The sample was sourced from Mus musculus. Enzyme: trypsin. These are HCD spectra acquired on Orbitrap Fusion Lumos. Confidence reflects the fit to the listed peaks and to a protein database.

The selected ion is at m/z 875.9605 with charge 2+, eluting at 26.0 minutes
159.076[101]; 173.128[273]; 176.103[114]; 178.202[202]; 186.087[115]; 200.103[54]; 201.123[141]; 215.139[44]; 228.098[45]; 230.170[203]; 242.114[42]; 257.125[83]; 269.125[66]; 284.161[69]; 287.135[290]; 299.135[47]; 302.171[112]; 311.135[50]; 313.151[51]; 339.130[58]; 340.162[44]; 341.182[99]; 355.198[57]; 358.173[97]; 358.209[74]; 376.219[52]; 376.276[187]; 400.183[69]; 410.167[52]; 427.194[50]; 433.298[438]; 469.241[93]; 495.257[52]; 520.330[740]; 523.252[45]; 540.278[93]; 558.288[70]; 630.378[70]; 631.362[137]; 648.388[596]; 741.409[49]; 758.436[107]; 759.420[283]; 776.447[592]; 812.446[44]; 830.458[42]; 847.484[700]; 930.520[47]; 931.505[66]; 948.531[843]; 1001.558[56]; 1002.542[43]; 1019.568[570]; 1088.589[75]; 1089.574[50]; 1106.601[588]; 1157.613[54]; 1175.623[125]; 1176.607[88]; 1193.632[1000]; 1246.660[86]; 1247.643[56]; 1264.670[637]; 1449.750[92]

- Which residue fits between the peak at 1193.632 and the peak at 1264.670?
  Spacing 71.038 -> alanine (A), residue mass 71.037.

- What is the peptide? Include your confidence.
  SLTGQASSATAQQSGK(tmt) (0.99)

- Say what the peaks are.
  y1+: 376.276
y2+: 433.298
y3+: 520.330
y4+: 648.388
y5+: 776.447
y6+: 847.484
y7+: 948.531
y8+: 1019.568
y9+: 1106.601
y10+: 1193.632
y11+: 1264.670
y13+: 1449.750
b2+: 201.123
b3+: 302.171
b6+: 558.288
y4-H2O+: 630.378
y4-NH3+: 631.362
y5-H2O+: 758.436
y5-NH3+: 759.420
y6-NH3+: 830.458
y7-H2O+: 930.520
y7-NH3+: 931.505
y8-H2O+: 1001.558
y8-NH3+: 1002.542
y9-H2O+: 1088.589
y9-NH3+: 1089.574
y10-H2O+: 1175.623
y10-NH3+: 1176.607
y11-H2O+: 1246.660
y11-NH3+: 1247.643
b3-H2O+: 284.161
b4-H2O+: 341.182
b5-H2O+: 469.241
b6-H2O+: 540.278
a2+: 173.128
int. TG: 159.076
int. GQ: 186.087
int. QA: 200.103
int. LT: 215.139
int. QQ: 257.125
int. TGQ-H2O: 269.125
int. TGQ: 287.135
int. TGQA: 358.173
whole tag: 230.170

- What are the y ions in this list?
  y1, y2, y3, y4, y5, y6, y7, y8, y9, y10, y11 and y13.

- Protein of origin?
  Acyl-CoA dehydrogenase family member 10 (Acad10, Q8K370), residues 569 to 584.

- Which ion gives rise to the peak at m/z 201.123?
  The peak at m/z 201.123 is assigned to b2+, which represents the first 2 residues (SL), charge 1+.